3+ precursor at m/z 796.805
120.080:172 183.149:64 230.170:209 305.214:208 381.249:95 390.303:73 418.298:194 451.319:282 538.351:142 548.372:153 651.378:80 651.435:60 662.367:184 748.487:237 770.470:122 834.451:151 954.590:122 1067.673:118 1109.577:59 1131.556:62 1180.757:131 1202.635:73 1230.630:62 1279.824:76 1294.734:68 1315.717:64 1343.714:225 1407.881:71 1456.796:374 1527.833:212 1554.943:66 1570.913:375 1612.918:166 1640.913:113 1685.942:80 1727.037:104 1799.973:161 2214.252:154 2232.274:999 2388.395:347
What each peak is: no assignments
Top candidate: no peptide assigned

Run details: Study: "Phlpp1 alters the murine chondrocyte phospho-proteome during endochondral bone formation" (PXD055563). Biological source: Mus musculus. Sample details: material: chondrocytes; extract: total protein (unenriched); fraction: 10. The peptides result from digestion with trypsin. The mass spectrometer used for acquisition was Orbitrap Fusion Lumos.